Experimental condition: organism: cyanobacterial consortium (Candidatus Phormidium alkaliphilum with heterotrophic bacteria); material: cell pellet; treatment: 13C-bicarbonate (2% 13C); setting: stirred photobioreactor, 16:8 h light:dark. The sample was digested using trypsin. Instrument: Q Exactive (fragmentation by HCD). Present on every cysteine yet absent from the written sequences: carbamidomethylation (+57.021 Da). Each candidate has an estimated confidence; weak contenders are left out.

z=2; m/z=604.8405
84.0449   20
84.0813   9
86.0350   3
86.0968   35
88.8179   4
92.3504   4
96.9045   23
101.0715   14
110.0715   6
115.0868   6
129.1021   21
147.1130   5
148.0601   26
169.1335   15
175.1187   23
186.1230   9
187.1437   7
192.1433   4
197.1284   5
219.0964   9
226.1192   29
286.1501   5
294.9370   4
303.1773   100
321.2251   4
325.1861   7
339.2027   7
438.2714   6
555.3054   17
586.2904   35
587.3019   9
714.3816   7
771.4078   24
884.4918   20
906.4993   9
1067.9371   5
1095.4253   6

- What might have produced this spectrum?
  VPQLGKPADQR, probability 0.99

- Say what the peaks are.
  175.1187 → y1
303.1773 → y2
586.2904 → y5
714.3816 → y6
771.4078 → y7
884.4918 → y8
555.3054 → y10(2+)
197.1284 → b2
325.1861 → b3
438.2714 → b4
906.4993 → b9
286.1501 → y2-NH3
169.1335 → a2
186.1230 → int GK
226.1192 → int PQ
339.2027 → int PQL
84.0449 → immonium Q-NH3
84.0813 → immonium K-NH3
86.0968 → immonium L/I
101.0715 → immonium Q

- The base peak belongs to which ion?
  At m/z 303.1773: y2, corresponding to the last 2 residues (QR), charge 1+.

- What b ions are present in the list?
  b2, b3, b4 and b9.

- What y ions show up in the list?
  y1, y2, y5, y6, y7, y8 and y10.

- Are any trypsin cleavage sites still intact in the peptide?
  No, none.